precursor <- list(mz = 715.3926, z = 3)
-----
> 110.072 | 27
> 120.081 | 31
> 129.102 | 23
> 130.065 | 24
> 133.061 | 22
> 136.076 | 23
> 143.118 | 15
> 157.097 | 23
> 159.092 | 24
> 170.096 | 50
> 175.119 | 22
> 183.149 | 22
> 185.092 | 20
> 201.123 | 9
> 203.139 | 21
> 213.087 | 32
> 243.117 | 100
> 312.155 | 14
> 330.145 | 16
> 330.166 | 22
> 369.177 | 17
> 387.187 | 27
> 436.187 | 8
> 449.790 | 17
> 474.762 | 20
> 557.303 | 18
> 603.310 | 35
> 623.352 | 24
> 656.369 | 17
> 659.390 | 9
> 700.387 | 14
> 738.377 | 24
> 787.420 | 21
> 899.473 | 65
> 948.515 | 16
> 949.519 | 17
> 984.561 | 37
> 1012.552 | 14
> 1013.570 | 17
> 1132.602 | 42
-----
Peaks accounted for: 120.08 (immonium F), 159.09 (immonium W), 175.12 (y1), 312.16 (int. TEV-H2O), 330.17 (int. TEV), 474.76 (y8++), 557.30 (b4), 623.35 (y5), 656.37 (b5), 738.38 (y6), 899.47 (b7), 948.52 (y8), 949.52 (y8 13C), 984.56 (a8), 1012.55 (b8), 1132.60 (y10)
Possible identities:
#1 (+57.02)-RITEVWGIPSPIDTVFTR: very weak
#2 RITE(+57.02)VWGIPSPIDTVFTR: very weak

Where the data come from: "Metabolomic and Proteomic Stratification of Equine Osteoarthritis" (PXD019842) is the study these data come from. The origin of the sample is Equus caballus. Sample details: material: synovial fluid; extract: ProteoMiner depleted. The protease used was trypsin. Note that the instrument was Q Exactive.